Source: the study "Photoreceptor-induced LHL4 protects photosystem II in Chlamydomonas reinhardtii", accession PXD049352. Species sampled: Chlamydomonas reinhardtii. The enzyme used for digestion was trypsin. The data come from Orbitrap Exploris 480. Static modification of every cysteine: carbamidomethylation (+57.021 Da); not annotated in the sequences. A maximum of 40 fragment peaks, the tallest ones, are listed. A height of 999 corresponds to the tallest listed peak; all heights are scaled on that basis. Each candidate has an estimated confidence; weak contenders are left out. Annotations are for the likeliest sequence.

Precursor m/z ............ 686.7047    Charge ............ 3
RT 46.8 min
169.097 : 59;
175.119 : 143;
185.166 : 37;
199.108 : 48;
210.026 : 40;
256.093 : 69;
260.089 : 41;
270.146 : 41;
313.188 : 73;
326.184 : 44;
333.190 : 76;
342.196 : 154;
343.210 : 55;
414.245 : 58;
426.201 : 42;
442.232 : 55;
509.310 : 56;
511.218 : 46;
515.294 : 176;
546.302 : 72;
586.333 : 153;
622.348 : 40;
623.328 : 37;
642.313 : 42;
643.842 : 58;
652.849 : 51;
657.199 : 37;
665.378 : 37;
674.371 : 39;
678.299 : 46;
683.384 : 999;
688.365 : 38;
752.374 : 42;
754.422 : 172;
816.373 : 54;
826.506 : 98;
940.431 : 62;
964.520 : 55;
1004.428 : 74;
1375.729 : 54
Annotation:
y1 +R	175.12
y3 +PA	343.21
y4 +A	414.25
y5 +T	515.29
y6 +A	586.33
y7 +P	683.38
y7++	342.20
y8 +A	754.42
b3 +DGS	260.09
b7	642.31
b13++	652.85
b14 +A	1375.73
b14++	688.37
y3-NH3	326.18
y7-H2O	665.38
y7-H2O++	333.19
b6-H2O	511.22
b13-H2O++	643.84
internal-AP	169.10
internal-PT	199.11
internal-PTA	270.15
Putative IDs:
1. DGSPTALKE[Dehydrated]PPTKAPATAPAR 25%
2. DGSPTALKEPPT[Dehydrated]KAPATAPAR 10%